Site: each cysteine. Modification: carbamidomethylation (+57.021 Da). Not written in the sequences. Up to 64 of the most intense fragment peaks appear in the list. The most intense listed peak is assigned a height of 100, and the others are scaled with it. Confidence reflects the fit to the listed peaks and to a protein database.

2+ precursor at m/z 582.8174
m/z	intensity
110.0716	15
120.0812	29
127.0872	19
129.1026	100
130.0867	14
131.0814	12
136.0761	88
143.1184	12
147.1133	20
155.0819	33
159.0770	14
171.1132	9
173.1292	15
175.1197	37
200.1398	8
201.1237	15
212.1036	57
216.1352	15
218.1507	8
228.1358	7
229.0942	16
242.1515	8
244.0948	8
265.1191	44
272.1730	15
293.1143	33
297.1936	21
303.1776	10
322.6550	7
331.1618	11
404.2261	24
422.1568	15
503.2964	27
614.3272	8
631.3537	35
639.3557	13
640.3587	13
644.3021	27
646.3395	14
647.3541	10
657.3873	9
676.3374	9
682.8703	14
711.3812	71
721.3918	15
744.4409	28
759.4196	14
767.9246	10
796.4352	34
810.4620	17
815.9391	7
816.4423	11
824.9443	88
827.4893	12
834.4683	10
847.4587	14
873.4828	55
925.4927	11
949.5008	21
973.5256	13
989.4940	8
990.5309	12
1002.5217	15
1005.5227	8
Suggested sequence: SKDIFDQLAK
Estimated confidence: fairly confident
PTMs: none
Elemental formula: C52H85N13O17
Matched intensity: 19%
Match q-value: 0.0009
Source protein: DNA replication licensing factor MCM3 (MCM3, P25205)
Protein positions: 292-301
Taxon: Homo sapiens
Measured neutral mass: 1163.620 Da
Identified fragments:
ion	m/z
y1	147.1133
y2	218.1507
y6	721.3918
y7	834.4683
y8	949.5008
b2	216.1352
b3	331.1618
y1-H2O	129.1026
y1-NH3	130.0867
y2-H2O	200.1398
y2-NH3	201.1237
imm(F)	120.0812

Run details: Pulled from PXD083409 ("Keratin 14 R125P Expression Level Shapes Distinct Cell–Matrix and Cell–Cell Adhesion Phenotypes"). organism=Homo sapiens. Conditions of this sample: material: integrin adhesion complexes from keratinocytes; time: 72 h culture; extract: DTBP-crosslinked integrin adhesion complex isolation, in-gel trypsin digestion. The protease here was trypsin. The instrument used was Q Exactive HF.